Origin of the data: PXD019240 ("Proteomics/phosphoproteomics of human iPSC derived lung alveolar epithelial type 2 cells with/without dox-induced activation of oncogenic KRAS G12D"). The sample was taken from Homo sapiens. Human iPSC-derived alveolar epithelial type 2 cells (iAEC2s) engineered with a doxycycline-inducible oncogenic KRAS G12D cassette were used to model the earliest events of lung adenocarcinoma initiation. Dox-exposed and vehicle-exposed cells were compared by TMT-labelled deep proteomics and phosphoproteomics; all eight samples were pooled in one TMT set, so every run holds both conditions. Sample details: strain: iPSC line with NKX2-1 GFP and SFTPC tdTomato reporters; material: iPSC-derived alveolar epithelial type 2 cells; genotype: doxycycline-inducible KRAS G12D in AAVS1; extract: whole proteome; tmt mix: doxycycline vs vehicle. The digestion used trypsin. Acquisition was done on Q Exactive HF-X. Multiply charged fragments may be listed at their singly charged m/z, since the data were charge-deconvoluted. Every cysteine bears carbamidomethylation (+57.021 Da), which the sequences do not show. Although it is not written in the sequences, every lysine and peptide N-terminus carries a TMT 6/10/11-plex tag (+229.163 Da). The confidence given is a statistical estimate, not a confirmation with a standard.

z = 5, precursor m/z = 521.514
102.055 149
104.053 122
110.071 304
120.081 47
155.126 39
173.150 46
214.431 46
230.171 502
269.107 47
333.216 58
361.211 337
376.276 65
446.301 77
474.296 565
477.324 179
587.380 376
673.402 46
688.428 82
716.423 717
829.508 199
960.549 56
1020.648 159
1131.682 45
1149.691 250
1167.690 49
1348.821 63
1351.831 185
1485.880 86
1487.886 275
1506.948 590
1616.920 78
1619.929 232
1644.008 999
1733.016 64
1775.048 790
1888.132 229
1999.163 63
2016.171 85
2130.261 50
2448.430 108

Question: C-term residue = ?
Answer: That is lysine (K).

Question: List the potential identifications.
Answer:
  MILEIMHKEAKDTK (99%)

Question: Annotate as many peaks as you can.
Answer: [(376.276, "y1 +K"), (477.324, "y2 +T"), (1020.648, "y5 +AKD"), (1149.691, "y6 +E"), (1506.948, "y7 +K"), (1644.008, "y8 +H"), (1775.048, "y9 +M"), (1888.132, "y10 +I"), (2130.261, "y12 +LE"), (361.211, "b1 +M"), (474.296, "b2 +I"), (587.380, "b3 +L"), (716.423, "b4 +E"), (829.508, "b5 +I"), (960.549, "b6 +M"), (1131.682, "y6-H2O"), (1999.163, "y11-H2O"), (333.216, "a1"), (446.301, "a2"), (688.428, "a4"), (269.107, "internal-MH"), (102.055, "E immonium"), (104.053, "M immonium"), (110.071, "H immonium"), (230.171, "whole tag")]

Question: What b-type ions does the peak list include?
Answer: b1, b2, b3, b4, b5 and b6.

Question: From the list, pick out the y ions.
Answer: y1, y2, y5, y6, y7, y8, y9, y10 and y12.

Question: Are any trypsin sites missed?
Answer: 2 altogether: after K8 and K11.

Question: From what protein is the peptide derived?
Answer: Insulin-like growth factor 2 mRNA-binding protein 1 (IGF2BP1, Q9NZI8), residues 259 to 272.